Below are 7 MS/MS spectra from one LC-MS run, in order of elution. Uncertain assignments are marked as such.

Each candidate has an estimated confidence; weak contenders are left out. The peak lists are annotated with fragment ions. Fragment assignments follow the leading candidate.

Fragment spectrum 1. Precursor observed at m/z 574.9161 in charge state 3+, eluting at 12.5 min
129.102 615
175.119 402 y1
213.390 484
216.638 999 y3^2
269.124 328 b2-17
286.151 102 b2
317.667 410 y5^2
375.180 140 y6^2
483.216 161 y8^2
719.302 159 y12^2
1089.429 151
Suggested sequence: ERPMEDSEDSDTRR (90%)
Mods: none
Error: -0.6 ppm
Explained intensity: 68%
Precursor neutral mass: 1721.726 Da
Order taken from the database: E1-R2, P3-D6, S7-E8, S10-D11, T12-R13

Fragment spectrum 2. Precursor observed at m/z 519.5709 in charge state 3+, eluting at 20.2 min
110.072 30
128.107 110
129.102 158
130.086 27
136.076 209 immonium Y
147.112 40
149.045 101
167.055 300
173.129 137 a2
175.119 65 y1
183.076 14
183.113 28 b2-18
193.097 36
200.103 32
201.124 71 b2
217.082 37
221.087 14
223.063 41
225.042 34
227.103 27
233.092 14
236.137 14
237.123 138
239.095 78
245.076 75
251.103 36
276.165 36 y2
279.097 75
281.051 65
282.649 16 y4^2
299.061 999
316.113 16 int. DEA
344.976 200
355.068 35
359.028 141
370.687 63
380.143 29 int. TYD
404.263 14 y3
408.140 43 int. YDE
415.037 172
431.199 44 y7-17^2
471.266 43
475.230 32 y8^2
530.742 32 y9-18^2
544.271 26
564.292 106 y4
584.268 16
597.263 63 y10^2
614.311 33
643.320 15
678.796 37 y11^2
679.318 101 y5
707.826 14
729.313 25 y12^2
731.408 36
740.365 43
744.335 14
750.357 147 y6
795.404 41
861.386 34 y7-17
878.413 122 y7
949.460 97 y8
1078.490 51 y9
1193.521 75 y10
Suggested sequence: VTYDEAQADC[Carbamidomethyl]KTR (99%)
Mods: carbamidomethylation on C10
Error: -1.8 ppm
Explained intensity: 32%
Protein's organism: Dreissena polymorpha
Precursor neutral mass: 1555.691 Da
Order taken from the database: none

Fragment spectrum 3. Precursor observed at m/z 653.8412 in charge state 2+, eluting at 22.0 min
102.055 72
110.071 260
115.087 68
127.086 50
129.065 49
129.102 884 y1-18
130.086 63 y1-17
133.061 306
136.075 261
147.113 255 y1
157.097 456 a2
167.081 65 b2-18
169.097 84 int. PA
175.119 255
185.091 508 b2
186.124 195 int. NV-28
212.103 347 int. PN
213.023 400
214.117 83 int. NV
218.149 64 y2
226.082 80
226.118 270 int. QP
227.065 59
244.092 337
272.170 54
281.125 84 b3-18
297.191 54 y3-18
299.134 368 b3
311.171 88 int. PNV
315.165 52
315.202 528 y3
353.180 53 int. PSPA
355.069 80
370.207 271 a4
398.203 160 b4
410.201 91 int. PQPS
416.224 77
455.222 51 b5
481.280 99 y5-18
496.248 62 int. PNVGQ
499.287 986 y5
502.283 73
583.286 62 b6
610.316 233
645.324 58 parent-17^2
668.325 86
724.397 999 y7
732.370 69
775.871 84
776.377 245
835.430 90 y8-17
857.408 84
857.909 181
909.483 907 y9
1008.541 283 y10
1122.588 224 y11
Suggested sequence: SPNVGQPQPSPAK (99%)
Mods: none
Error: +0.1 ppm
Explained intensity: 71%
Protein's organism: Dreissena polymorpha
Precursor neutral mass: 1305.668 Da
Order taken from the database: S1-P2, P7-Q8, P9-S10

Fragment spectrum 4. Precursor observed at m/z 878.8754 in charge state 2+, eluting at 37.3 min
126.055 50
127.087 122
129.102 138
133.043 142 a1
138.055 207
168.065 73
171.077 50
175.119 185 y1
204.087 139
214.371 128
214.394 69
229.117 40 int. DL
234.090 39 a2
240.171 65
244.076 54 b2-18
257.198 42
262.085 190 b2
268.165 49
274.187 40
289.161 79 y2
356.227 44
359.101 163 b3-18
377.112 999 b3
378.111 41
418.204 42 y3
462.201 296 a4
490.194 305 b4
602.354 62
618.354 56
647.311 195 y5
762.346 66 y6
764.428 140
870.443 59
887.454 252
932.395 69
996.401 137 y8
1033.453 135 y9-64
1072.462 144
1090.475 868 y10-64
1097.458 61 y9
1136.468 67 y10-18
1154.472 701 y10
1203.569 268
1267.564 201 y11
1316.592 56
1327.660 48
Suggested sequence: C[Carbamidomethyl]TDLIGTSM[Oxidation]DTQENR (99%)
Mods: carbamidomethylation on C1 and oxidation on M9
Error: -2.3 ppm
Explained intensity: 67%
Protein's organism: Dreissena polymorpha
Precursor neutral mass: 1755.736 Da
Order taken from the database: C1-T2, S8-M9, T11-Q12

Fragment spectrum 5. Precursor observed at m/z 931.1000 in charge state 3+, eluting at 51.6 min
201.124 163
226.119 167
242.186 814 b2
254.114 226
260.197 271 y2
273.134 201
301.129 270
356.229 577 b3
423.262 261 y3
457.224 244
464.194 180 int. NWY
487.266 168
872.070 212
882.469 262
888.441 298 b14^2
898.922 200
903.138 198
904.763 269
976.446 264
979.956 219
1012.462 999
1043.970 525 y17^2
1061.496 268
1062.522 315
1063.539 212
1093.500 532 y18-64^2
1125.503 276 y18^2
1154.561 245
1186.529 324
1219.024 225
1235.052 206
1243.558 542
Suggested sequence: IKNWYAEHTSM[Oxidation]LREDAM[Oxidation]MEYLK (40%) or IKNWYAEHTSM[Oxidation]LREDAMM[Oxidation]EYLK (30%) or IKNWYAEHTSMLREDAM[Oxidation]M[Oxidation]EYLK (20%)
Protein's organism: Dreissena polymorpha
Precursor neutral mass: 2790.278 Da

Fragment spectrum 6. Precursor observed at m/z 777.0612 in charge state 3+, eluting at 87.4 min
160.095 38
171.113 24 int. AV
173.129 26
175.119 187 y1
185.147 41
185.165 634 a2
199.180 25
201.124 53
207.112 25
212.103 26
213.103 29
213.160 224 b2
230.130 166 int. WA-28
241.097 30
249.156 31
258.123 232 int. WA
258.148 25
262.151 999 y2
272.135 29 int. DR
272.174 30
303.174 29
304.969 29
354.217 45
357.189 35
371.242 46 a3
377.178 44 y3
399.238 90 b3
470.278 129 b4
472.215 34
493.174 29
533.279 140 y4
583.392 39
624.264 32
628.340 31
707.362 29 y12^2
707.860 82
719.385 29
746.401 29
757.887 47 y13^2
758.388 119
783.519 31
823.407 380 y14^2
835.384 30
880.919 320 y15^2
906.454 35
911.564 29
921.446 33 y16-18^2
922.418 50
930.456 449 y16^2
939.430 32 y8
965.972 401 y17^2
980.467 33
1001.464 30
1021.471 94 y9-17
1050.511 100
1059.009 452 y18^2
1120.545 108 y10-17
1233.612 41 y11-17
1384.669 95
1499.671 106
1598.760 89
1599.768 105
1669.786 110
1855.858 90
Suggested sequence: VIWAVDMTYLVVSGFDRDSR (99%)
Mods: none
Error: +1.9 ppm
Explained intensity: 74%
Protein's organism: Dreissena polymorpha
Precursor neutral mass: 2328.162 Da
Order taken from the database: V1-I2, Y9-V12, S13-D16

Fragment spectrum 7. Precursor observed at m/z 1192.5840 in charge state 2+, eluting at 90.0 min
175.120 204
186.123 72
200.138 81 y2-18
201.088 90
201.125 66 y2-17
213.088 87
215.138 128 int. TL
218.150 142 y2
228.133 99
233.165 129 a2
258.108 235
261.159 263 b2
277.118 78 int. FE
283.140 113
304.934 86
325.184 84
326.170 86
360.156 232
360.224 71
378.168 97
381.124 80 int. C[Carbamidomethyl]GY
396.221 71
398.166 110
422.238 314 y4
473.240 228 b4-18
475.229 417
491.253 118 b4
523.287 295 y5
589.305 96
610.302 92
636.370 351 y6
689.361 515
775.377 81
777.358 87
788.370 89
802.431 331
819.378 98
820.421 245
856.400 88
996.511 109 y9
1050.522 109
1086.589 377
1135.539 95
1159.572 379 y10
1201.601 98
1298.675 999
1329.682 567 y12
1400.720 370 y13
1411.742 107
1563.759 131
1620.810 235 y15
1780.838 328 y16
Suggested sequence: IFETLC[Carbamidomethyl]GYAGLYC[Carbamidomethyl]TVLTGFAK (99%)
Mods: carbamidomethylation on C6 and carbamidomethylation on C13
Error: -2.4 ppm
Explained intensity: 42%
Protein's organism: Dreissena polymorpha
Precursor neutral mass: 2383.153 Da
Order taken from the database: I1-F2, E3-T4, G7-Y8, G10-L11, C13-V15, G18-F19, A20-K21

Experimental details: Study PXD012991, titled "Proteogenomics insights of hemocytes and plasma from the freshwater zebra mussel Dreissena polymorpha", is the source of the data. Sample from Dreissena polymorpha. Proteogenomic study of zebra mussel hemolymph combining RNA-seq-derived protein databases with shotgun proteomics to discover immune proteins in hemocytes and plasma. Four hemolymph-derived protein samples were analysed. Proteins run briefly into SDS-PAGE, excised as a single band, trypsin digested; peptides analysed by LC-MS/MS on a Q Exactive HF. The sample was digested using trypsin.